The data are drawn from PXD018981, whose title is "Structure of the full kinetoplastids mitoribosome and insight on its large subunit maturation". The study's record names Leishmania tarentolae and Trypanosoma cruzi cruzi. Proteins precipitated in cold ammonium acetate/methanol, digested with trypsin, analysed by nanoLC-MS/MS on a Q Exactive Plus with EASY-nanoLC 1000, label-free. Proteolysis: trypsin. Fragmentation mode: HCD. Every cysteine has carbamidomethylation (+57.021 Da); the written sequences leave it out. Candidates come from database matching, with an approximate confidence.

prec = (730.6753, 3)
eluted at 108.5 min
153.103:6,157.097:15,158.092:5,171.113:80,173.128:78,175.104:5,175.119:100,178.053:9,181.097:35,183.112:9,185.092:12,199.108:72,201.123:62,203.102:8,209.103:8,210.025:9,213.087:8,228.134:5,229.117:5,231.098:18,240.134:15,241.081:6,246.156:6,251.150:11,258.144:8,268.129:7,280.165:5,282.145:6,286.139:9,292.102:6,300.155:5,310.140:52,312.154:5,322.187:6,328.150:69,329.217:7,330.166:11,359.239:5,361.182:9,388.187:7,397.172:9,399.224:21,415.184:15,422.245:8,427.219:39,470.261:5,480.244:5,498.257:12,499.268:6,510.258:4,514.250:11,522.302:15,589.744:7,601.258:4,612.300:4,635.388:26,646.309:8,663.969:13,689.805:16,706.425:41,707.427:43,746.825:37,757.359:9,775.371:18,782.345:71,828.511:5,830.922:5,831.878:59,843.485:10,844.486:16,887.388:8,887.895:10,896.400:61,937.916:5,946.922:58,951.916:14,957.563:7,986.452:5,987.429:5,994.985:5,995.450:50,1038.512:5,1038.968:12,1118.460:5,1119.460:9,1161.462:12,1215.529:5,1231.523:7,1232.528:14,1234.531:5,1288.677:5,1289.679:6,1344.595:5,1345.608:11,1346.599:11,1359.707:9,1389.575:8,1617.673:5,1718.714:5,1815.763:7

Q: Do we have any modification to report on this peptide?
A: Nope.

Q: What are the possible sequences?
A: ISPTEVANSICQDEERADR
Estimated confidence: 99%

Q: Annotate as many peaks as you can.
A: int(SP-CO) at 157.097, y1-NH3 at 158.092, int(VA) at 171.113, a2 at 173.128, y1 at 175.119, y3²⁺ at 181.097, b2-H2O at 183.112, int(SP) at 185.092, int(PT) at 199.108, b2 at 201.123, int(TE-CO) at 203.102, int(TE-H2O) at 213.087, int(EV) at 229.117, int(TE) at 231.098, int(SPT-H2O) at 268.129, b3-H2O at 280.165, int(EVA-H2O) at 282.145, int(SPT) at 286.139, int(EVA) at 300.155, int(PTE-H2O) at 310.140, int(TEV-H2O) at 312.154, int(PTE) at 328.150, int(TEV) at 330.166, y3 at 361.182, y6²⁺ at 388.187, b4 at 399.224, int(SPTE) at 415.184, int(PTEV) at 427.219, int(PTEVA) at 498.257, y4-H2O at 499.268, b5-H2O at 510.258, y9²⁺ at 589.744, int(PTEVAN) at 612.300, y17³⁺ at 663.969, y11²⁺ at 689.805, y12²⁺ at 746.825, y6-H2O at 757.359, y6 at 775.371, y13²⁺ at 782.345, y14²⁺ at 831.878, y15-H2O²⁺ at 887.388, y15-NH3²⁺ at 887.895, y15²⁺ at 896.400, y16-H2O²⁺ at 937.916, y16²⁺ at 946.922, y17-H2O²⁺ at 986.452, y17²⁺ at 995.450, y18²⁺ at 1038.968, y9-NH3 at 1161.462